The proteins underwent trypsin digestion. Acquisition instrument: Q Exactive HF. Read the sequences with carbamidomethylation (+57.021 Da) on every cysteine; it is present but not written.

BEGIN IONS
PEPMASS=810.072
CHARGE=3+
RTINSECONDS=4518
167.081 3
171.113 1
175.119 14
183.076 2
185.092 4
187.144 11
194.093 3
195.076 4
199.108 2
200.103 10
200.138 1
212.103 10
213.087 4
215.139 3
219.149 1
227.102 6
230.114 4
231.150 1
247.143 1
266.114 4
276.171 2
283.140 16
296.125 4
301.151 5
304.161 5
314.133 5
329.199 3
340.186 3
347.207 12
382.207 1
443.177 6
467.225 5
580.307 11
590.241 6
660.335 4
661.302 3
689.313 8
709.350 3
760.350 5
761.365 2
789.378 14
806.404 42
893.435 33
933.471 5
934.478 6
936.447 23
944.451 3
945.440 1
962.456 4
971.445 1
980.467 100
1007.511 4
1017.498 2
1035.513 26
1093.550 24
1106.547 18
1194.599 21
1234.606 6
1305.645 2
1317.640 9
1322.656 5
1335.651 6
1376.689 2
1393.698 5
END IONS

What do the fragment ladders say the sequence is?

The precursor m/z of 810.072 at charge 3+ translates to a neutral mass of 2427.194 Da.

y series, read from the C-terminus, starting from water plus a proton (19.018):
y1 175.119: +156.101 = R
y2 304.161: +129.042 = E
y3 467.225: +163.064 = Y
y4 580.307: +113.082 = L/I
y5 709.350: +129.043 = E
y6 806.404: +97.054 = P
y7 893.435: +87.031 = S
y8 980.467: +87.032 = S
y9 1093.550: +113.083 = L/I
y10 1194.599: +101.049 = T
y11 1322.656: +128.057 = Q
y12 1393.698: +71.042 = A
Step from the last y ion to MH+: 1034.50 = an open gap

Start at 1.007 (a proton) and follow the b series from the N-terminus:
b2 276.171: +275.164 = tentatively F + K, order unknown
b3 347.207: +71.036 = A
b ion 660.335: +313.128 = an open gap
b ion 789.378: +129.043 = E
b ion 936.447: +147.069 = F
b ion 1035.513: +99.066 = V
b ion 1106.547: +71.034 = A
b ion 1234.606: +128.059 = Q
b ion 1335.651: +101.045 = T

What the steps support is [275.164]A[313.128]EFVAQTLSSPELYER; they leave the rest open. Each L may be isoleucine.

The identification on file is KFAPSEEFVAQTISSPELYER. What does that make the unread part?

275.164: KF, 275.163 by calculation
313.128: PSE, 313.127 by calculation
Total: 2427.196 Da calculated, 2427.194 Da from the precursor.

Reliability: 99%
Fragment assignments: 980.467: y8, 806.404: y6, 893.435: y7, 1035.513: b9, 1093.550: y9, 936.447: b8, 1194.599: y10, 1106.547: b10, 283.140: int(AQT-H2O), 175.119: y1, 789.378: b7, 347.207: b3, 187.144: int(TI-CO), 580.307: y4, 200.103: int(AQ), 212.103: int(QT-H2O), 1317.640: b12-H2O, 689.313: int(PSEEFV), 443.177: int(PSEE), 590.241: int(PSEEF), 227.102: int(PE), 1335.651: b12, 1234.606: b11, 467.225: y3, 301.151: int(AQT), 314.133: int(PSE), 1322.656: y11, 1393.698: y12, 304.161: y2, 660.335: b6, 185.092: int(PS), 296.125: int(PSE-H2O), 962.456: y8-H2O, 230.114: int(QT), 215.139: int(TI), 167.081: int(PS-H2O), 709.350: y5, 340.186: int(PEL), 329.199: b3-H2O, 199.108: int(PE-CO), 1017.498: b9-H2O, 276.171: b2, 247.143: int(FV), 171.113: int(VA), 219.149: int(FV-CO)